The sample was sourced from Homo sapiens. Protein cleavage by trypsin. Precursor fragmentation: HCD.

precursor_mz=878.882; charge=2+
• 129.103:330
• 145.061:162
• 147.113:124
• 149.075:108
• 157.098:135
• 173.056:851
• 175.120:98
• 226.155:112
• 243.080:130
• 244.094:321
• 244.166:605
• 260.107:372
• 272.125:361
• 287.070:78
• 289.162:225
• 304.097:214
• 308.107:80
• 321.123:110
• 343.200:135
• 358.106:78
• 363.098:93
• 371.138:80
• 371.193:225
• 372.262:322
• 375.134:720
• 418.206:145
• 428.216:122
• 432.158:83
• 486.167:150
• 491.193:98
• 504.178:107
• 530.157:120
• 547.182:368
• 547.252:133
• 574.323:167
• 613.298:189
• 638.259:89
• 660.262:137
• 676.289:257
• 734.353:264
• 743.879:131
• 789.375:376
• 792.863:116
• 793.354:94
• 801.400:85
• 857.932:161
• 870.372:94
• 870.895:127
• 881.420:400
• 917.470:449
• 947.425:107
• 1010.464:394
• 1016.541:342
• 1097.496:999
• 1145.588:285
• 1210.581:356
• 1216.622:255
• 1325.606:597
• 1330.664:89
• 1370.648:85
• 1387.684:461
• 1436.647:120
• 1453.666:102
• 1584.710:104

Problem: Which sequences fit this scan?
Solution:
1. (carb)-EMQDLSEFC(cam)SDKPK, confident

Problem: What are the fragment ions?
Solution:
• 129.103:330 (y1-H2O)
• 145.061:162 (a1)
• 147.113:124 (y1)
• 149.075:108 (?)
• 157.098:135 (?)
• 173.056:851 (b1)
• 175.120:98 (?)
• 226.155:112 (y2-H2O)
• 243.080:130 (?)
• 244.094:321 (QD internal)
• 244.166:605 (y2)
• 260.107:372 (MQ internal)
• 272.125:361 (?)
• 287.070:78 (?)
• 289.162:225 (?)
• 304.097:214 (b2)
• 308.107:80 (FC(cam) internal)
• 321.123:110 (?)
• 343.200:135 (?)
• 358.106:78 (?)
• 363.098:93 (C(cam)SD internal)
• 371.138:80 (?)
• 371.193:225 (?)
• 372.262:322 (y3)
• 375.134:720 (MQD internal)
• 418.206:145 (?)
• 428.216:122 (SDKP internal)
• 432.158:83 (b3)
• 486.167:150 (?)
• 491.193:98 (C(cam)SDK internal)
• 504.178:107 (?)
• 530.157:120 (b4-NH3)
• 547.182:368 (b4)
• 547.252:133 (?)
• 574.323:167 (y5)
• 613.298:189 (?)
• 638.259:89 (?)
• 660.262:137 (b5)
• 676.289:257 (?)
• 734.353:264 (y6)
• 743.879:131 (?)
• 789.375:376 (?)
• 792.863:116 (y13++)
• 793.354:94 (?)
• 801.400:85 (?)
• 857.932:161 (?)
• 870.372:94 (precursor-NH3++)
• 870.895:127 (?)
• 881.420:400 (y7)
• 917.470:449 (?)
• 947.425:107 (?)
• 1010.464:394 (y8)
• 1016.541:342 (?)
• 1097.496:999 (y9)
• 1145.588:285 (?)
• 1210.581:356 (y10)
• 1216.622:255 (?)
• 1325.606:597 (y11)
• 1330.664:89 (?)
• 1370.648:85 (?)
• 1387.684:461 (?)
• 1436.647:120 (y12-NH3)
• 1453.666:102 (y12)
• 1584.710:104 (y13)

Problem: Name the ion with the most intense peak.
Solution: m/z 1097.496 corresponds to y9, i.e. the last 9 residues (SEFCSDKPK), charge 1+.

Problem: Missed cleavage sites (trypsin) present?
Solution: No missed cleavages.

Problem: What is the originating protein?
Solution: PAT complex subunit CCDC47 (CCDC47, Q96A33), residues 275 to 288.

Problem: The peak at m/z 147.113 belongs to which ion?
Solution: At m/z 147.113: y1, corresponding to the last residue (K), charge 1+.